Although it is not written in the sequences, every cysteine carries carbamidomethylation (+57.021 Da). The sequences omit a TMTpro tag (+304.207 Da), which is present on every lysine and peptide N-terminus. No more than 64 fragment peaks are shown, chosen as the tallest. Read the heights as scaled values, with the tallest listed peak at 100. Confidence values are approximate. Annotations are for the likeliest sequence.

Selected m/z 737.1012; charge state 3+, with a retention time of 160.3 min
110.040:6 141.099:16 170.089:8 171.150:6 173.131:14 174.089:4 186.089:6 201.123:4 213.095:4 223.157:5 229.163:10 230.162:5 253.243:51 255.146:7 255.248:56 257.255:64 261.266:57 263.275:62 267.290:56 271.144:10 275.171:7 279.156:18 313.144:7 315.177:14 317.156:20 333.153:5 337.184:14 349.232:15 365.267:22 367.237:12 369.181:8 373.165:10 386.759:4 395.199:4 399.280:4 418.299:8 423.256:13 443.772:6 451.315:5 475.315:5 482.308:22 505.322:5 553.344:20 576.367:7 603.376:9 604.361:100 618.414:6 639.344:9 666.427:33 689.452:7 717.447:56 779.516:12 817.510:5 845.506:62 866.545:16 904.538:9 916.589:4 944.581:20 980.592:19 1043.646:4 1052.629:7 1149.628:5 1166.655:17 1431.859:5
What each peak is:
ion	m/z
y4	482.308
y5	553.344
y6	666.427
y7	779.516
y8	866.545
y9	980.592
y11	1166.655
b1	418.299
b2	475.315
b3	604.361
b4	717.447
b5	845.506
b6	944.581
b7	1043.646
y2-NH3	255.146
y11-NH3	1149.628
a3	576.367
a4	689.452
a5	817.510
Putative peptide: LGEIQVVDANSLLAPLPR
Est. probability: 0.99
Elemental formula: C93[13C]7H170N24[15N]2O29; Theoretical neutral mass: 2208.2803 Da; Precursor mass error: +0.7 ppm; Explained intensity: 38%; Bond coverage: 13 of 17; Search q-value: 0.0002; Observed mass: 2208.282 Da

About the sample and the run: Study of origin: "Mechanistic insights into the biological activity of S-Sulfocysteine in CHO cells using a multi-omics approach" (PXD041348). The sample was prepared from Cricetulus griseus. For digestion, trypsin was used. Mass spectrometer: timsTOF Pro.